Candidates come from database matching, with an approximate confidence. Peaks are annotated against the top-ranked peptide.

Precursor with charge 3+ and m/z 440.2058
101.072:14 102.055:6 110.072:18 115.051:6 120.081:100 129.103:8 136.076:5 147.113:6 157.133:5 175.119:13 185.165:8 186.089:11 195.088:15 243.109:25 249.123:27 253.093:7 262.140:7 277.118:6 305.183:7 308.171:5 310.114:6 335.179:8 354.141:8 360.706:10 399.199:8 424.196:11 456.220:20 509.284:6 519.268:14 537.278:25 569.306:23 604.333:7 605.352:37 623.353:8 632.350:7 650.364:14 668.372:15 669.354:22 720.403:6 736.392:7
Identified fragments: y1 +R (175.119), y5 (669.354), y5++ (335.179), b2 +FE (277.118), y5-CH4SO (605.352), y6-CH4SO (736.392), y7-NH3++ (456.220), a2 (249.123), internal GGQ (243.109), imm. Q (101.072), imm. E (102.055), imm. H (110.072), imm. F (120.081)
Likeliest peptide: FEGGQMPLHM(+15.99)R (good)
Formula: C56H87N17O16S2; Calculated mass: 1317.5958 Da; Precursor mass error: -0.2 ppm; Share of listed intensity explained: 54%; Organism: Frankia alni; Neutral mass: 1317.596 Da
Further peaks fit a co-eluting peptide: GHTGALIVLGHDK (3+), giving y1 (147.113), b2 (195.088), y2 (262.140), y3 (399.199), b5 (424.196), b6 (537.278), y5 (569.306), b7 (650.364), y6 (668.372)

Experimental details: Organism: Frankia alni ACN14a. The sample: strain: ACN14a. The proteins had been digested by trypsin. Spectrometer: Q Exactive.